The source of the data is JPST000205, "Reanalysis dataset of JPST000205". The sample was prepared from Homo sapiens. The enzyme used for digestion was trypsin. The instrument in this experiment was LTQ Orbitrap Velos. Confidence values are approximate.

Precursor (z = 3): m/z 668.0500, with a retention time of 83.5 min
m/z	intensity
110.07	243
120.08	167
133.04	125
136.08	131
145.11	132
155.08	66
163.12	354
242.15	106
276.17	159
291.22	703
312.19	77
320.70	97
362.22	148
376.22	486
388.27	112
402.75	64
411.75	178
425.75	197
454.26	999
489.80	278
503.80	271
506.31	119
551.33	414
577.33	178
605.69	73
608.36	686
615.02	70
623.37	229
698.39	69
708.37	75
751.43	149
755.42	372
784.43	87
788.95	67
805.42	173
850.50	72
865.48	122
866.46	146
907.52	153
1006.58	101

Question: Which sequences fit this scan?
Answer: [iTRAQ4plex]-LLHDQVGVIQFGPYK[iTRAQ4plex]
Confidence in the match: 0.99

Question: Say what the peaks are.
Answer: 454.26 [b7++]; 291.22 [y1]; 608.36 [y4]; 376.22 [b5++]; 551.33 [y3]; 755.42 [y5]; 503.80 [b8++]; 110.07 [H immonium]; 623.37 [b4]; 425.75 [b6++]; 120.08 [F immonium]; 276.17 [y3++]; 907.52 [b7]; 751.43 [b5]; 866.46 [y6-NH3]; 136.08 [Y immonium]; 242.15 [int. IQ]; 1006.58 [b8]; 312.19 [b4++]; 850.50 [b6]; 155.08 [int. GP]

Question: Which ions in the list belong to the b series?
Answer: b4, b5, b6, b7 and b8.

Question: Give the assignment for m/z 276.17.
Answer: Identity of m/z 276.17: y3++ - the last 3 residues (PYK), charge 2+.

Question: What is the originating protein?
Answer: Coatomer subunit alpha (COPA, P53621), residues 942 to 956.

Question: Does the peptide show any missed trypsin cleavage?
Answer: There are none.